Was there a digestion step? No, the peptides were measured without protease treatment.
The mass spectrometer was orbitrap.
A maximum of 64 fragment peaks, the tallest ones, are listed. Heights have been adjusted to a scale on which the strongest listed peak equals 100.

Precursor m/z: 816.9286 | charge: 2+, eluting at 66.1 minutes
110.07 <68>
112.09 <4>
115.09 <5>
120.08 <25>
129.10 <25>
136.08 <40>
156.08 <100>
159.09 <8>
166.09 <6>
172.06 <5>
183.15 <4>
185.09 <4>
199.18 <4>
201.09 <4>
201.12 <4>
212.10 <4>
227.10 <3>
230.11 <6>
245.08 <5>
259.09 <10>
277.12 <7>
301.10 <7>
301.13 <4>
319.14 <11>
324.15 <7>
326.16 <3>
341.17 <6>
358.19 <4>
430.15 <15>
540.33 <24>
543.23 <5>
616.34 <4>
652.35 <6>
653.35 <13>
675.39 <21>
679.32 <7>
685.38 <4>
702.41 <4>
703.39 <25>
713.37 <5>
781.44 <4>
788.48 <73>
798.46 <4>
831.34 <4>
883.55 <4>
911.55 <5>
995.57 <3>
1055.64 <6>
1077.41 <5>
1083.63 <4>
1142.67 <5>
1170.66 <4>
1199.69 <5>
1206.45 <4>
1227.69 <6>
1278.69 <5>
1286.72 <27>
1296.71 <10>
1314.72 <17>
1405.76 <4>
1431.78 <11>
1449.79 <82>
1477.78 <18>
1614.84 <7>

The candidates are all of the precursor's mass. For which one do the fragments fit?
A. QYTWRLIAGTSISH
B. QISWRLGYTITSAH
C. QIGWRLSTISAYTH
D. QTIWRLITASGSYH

Choice D (QTIWRLITASGSYH).

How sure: very strong
Assignments:
156.08  y1
1449.79  a13
110.07  immonium H
136.08  immonium Y
1286.72  a12
1477.78  b13
1314.72  b12
319.14  y2
1296.71  b12-H2O
159.09  immonium W
1055.64  a9
1227.69  b11
230.11  b2
1199.69  a11
1142.67  a10
911.55  b7
212.10  b2-H2O
883.55  a7
798.46  b6
301.13  y2-H2O
685.38  b5
781.44  b6-NH3
1083.63  b9
1170.66  b10
112.09  immonium R-NH3
995.57  b8-NH3